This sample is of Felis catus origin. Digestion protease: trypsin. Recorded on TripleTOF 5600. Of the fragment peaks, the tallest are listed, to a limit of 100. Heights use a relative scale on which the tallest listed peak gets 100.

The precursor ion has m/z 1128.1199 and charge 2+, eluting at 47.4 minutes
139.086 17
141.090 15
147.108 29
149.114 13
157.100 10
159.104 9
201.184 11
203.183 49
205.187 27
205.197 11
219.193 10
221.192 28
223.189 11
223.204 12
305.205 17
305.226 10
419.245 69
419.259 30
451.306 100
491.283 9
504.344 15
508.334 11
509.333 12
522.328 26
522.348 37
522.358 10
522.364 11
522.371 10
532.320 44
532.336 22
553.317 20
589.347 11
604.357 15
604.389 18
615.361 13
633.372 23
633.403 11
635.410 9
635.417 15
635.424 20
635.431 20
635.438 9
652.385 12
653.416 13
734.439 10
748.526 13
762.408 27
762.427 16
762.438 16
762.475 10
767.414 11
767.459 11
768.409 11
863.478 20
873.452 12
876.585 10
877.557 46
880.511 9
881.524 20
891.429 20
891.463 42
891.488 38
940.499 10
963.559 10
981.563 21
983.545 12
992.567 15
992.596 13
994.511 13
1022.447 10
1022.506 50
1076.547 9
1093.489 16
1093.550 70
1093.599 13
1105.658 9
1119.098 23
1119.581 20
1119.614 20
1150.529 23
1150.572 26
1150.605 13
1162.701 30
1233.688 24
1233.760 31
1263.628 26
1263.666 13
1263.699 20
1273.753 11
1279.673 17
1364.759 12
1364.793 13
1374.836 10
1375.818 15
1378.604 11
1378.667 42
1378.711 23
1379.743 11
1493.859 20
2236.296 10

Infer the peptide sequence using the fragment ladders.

With a charge of 2+, the precursor at m/z 1128.1199 amounts to 2254.225 Da as a neutral molecule.

Start at 19.018 (water plus a proton) and follow the y series from the C-terminus:
y2 522.358: +503.340 = a mass that would fit A + K(+304.21)
y3 635.438: +113.080 = L/I
y4 748.526: +113.088 = L/I
y5 877.557: +129.031 = E
y6 992.596: +115.039 = D
y8 1162.701: +170.105 = a mass that would fit A + V, or G + L/I
y10 1364.759: +202.058 = a mass that would fit A + M, or D + S
Mass difference, last y ion to MH+: 890.47 = an open gap

From the N-terminus, the b series, with one proton (1.007) as its origin:
b1 419.259: +418.252 = N with the terminal +304.21
b2 532.336: +113.077 = L/I
b4 762.427: +230.091 = a mass that would fit E + T, or M + V
b5 891.463: +129.036 = E
b6 1022.506: +131.043 = M
b7 1093.550: +71.044 = A
b8 1150.572: +57.022 = G
b9 1263.666: +113.094 = L/I

From these steps alone: [+304.2054]-NL(230.091 Da)EMAGLDELL(503.340 Da). L is written for L/I.

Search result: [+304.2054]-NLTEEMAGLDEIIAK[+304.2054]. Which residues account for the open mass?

- TE: calculated 230.090, observed 230.091
- AK[+304.2054]: calculated 503.337, observed 503.340
Peptide mass: 2254.234 Da (calculated).

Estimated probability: 99%
Identified fragments: 1093.550 (b7) | 1022.506 (b6) | 877.557 (y5) | 891.463 (b5) | 1378.667 (b10) | 1233.760 (y9) | 419.259 (b1) | 1162.701 (y8) | 1150.572 (b8) | 1119.098 (parent-18^2) | 532.336 (b2) | 863.478 (a5) | 1119.614 (parent-17^2) | 762.427 (b4) | 504.344 (a2) | 748.526 (y4) | 992.596 (y6) | 1263.666 (b9) | 994.511 (a6) | 1364.759 (y10) | 873.452 (b5-18) | 522.358 (y2) | 734.439 (a4) | 1105.658 (y7) | 635.438 (y3)